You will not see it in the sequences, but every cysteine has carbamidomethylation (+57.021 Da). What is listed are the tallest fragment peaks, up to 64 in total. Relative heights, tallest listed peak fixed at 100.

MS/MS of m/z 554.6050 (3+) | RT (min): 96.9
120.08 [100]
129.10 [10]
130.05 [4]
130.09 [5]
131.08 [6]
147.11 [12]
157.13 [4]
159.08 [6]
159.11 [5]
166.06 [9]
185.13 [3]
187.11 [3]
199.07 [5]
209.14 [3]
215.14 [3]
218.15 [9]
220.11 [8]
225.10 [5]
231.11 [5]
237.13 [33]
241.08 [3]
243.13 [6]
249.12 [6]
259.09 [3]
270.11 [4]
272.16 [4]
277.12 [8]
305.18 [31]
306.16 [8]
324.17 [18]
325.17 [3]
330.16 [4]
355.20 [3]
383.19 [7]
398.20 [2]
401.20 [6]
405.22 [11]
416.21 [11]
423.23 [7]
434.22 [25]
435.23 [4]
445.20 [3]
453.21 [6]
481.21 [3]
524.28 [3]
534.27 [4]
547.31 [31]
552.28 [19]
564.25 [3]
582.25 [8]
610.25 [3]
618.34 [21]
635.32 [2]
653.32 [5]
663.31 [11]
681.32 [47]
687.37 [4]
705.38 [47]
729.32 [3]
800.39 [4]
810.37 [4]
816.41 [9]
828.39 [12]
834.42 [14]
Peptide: VHSVEEFESALESAK, probability 0.99
Modifications: none | Precursor mass error: -0.8 ppm | Matched intensity: 89% | Bonds covered: 13 of 14 | Neutral mass: 1660.793 Da | Stretches of unproven order: V1-H2
Fragment ions: F immonium at 120.08, y7 at 705.38, b6 at 681.32, b2 at 237.13, y3 at 305.18, y5 at 547.31, y4 at 434.22, y6 at 618.34, b5 at 552.28, b3 at 324.17, y8 at 834.42, b7 at 828.39, y1 at 147.11, y4-H2O at 416.21, b6-H2O at 663.31, b4-H2O at 405.22, y1-H2O at 129.10, y8-H2O at 816.41, y2 at 218.15, internal EF at 277.12, b3-H2O at 306.16, b4 at 423.23, internal HSVE at 453.21, internal SA-CO at 131.08, internal EF-CO at 249.12, internal LE at 243.13, internal SA at 159.08, internal ESAL at 401.20, internal HS at 225.10, a6 at 653.32, y1-NH3 at 130.09, internal SV-CO at 159.11, internal SAL at 272.16, b7-H2O at 810.37, b5-H2O at 534.27, a7 at 800.39, y7-H2O at 687.37, internal AL-CO at 157.13, internal LES at 330.16, internal AL at 185.13, internal EE-H2O at 241.08, a5 at 524.28, internal SV at 187.11, a2 at 209.14, internal SVEE at 445.20, internal EE at 259.09, internal LE-CO at 215.14

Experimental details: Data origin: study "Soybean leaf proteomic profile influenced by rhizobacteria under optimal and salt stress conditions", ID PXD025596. Sample: Glycine max. The sample: material: leaf; setting: growth chamber, vermiculite; time: 28 days after planting. Cleavage enzyme: trypsin. MS instrument: Q Exactive HF.